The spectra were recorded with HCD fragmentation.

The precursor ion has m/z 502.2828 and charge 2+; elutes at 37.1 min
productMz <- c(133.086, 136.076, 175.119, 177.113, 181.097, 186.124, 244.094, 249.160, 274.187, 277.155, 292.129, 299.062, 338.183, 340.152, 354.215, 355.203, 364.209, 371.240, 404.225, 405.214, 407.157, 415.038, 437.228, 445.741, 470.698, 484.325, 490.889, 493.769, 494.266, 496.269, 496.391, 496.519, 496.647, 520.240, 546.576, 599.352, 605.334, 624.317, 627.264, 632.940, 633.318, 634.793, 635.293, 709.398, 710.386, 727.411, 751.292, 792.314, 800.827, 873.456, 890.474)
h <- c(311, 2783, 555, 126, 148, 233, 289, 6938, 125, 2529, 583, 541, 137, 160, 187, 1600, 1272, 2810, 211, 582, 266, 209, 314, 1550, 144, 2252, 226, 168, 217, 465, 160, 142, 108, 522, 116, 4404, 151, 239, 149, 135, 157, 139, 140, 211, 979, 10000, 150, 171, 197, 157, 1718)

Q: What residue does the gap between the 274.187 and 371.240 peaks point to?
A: The match is proline (P): gap 97.053, residue mass 97.053.

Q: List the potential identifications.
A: LYQDLPVR
Confidence: 99%
Close rivals: nothing close

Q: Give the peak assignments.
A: 175.119 is y1; 274.187 is y2; 371.240 is y3; 484.325 is y4; 599.352 is y5; 727.411 is y6; 364.209 is y6^2; 890.474 is y7; 445.741 is y7^2; 277.155 is b2; 405.214 is b3; 520.240 is b4; 354.215 is y3-NH3; 709.398 is y6-H2O; 710.386 is y6-NH3; 355.203 is y6-H2O^2; 873.456 is y7-NH3; 437.228 is y7-NH3^2; 249.160 is a2; 493.769 is prec-NH3^2; 244.094 is int. QD; 292.129 is int. YQ; 407.157 is int. YQD; 136.076 is imm Y

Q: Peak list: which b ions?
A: b2, b3 and b4.

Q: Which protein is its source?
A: Beta-defensin 104 (DEFB104A, Q8WTQ1), residues 14 to 21.